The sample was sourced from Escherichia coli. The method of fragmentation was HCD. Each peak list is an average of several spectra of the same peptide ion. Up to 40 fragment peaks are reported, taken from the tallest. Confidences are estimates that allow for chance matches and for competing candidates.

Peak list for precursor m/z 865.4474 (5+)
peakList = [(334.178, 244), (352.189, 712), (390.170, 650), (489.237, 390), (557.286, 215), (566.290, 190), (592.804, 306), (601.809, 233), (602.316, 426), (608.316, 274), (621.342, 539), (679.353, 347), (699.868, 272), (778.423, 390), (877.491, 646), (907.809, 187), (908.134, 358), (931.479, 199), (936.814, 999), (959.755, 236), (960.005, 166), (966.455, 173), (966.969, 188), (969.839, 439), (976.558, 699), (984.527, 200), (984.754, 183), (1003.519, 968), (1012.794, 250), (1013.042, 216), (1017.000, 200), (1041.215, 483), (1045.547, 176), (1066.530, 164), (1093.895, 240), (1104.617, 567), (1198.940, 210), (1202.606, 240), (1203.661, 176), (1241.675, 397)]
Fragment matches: 608.316 -> y(6); 679.353 -> y(7); 778.423 -> y(8); 877.491 -> y(9); 976.558 -> y(10); 1104.617 -> y(11); 1241.675 -> y(12); 621.342 -> y(12)++; 936.814 -> y(26)+++; 969.839 -> y(27)+++; 1003.519 -> y(28)+++; 1041.215 -> y(29)+++; 1093.895 -> y(31)+++; 390.170 -> b(3); 489.237 -> b(4); 602.316 -> b(5); 566.290 -> b(10)++; 1202.606 -> b(11); 601.809 -> b(11)++; 557.286 -> b(10)-H2O++; 592.804 -> b(11)-H2O++; 699.868 -> b(13)-H2O++; 334.178 -> int. VAY
Proposed peptide: M[+15.9949]ELVLKDAQSALTVSETTFGRDFNEALVHQVVVAYAAGAR
Conf.: 90%
Modified residues: oxidation on M1 | Molecular formula: C190H304N52O61S | Monoisotopic mass: 4322.2005 Da | Intensity explained: 72% | From protein: Large ribosomal subunit protein uL4 (rplD, P60723) | Residues: 1-40 | Protein's organism: Escherichia coli | Order taken from the database: M1-L3, K6-Q9, S15-V28, Y35-R40